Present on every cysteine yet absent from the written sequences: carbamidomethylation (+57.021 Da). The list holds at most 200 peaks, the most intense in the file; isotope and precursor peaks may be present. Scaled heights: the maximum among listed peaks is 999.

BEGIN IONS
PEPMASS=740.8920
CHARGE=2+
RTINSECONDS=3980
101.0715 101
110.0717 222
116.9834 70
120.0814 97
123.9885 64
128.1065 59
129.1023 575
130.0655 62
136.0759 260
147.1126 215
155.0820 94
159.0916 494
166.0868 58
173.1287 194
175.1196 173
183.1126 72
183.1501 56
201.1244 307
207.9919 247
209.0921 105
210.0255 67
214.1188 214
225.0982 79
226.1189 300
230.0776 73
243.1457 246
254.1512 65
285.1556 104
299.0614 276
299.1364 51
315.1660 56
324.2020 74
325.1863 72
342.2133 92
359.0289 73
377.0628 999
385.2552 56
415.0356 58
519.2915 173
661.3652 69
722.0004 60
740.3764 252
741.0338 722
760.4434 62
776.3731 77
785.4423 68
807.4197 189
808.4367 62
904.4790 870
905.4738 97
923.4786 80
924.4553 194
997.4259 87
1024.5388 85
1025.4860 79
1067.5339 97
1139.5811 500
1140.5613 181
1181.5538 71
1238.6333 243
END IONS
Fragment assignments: y1 at 175.1196, y3 at 385.2552, y5 at 661.3652, y6 at 760.4434, y8 at 1024.5388, y9 at 1139.5811, y10 at 1238.6333, b2 at 243.1457, b3 at 342.2133, b2-NH3 at 226.1189, b3-H2O at 324.2020, b3-NH3 at 325.1863, immonium F at 120.0814, immonium Y at 136.0759
Candidate: NKVDTYVEFPLR
Confidence: 99%
PTMs: none
Mass error: -1.8 ppm
Share of listed intensity explained: 22%
Bonds covered: 7 of 11
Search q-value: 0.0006
Protein's organism: Homo sapiens

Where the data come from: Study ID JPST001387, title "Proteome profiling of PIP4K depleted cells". Organism(s): Homo sapiens. Digest: trypsin. The data come from Q Exactive.